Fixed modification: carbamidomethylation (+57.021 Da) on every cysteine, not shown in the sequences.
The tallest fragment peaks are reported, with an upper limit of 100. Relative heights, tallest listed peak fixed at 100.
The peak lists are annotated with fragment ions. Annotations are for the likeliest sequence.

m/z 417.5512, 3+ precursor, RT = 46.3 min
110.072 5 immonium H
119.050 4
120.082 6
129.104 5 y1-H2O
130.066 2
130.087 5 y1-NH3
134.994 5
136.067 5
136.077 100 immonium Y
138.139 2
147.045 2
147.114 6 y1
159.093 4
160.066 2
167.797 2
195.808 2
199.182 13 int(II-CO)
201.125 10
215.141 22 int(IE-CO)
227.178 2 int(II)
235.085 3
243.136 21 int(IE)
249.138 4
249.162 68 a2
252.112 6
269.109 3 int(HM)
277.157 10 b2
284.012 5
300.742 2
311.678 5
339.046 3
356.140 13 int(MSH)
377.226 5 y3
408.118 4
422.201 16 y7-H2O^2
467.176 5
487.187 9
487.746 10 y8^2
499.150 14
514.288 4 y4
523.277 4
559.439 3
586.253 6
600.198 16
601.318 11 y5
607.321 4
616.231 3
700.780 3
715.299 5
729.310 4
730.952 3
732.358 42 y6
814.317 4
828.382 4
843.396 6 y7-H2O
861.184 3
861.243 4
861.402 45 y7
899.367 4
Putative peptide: YIIEMSHMVK (99%)
Molecular formula: C56H91N13O15S2
Theoretical neutral mass: 1249.6199 Da
Precursor mass error: +9.5 ppm
Bonds covered: 7 of 9
Organism: Homo sapiens
Neutral mass: 1249.632 Da
Order taken from the database: Y1-I2, M8-V9

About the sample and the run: Species: Homo sapiens. Digestion protease: trypsin. Acquired with HCD fragmentation.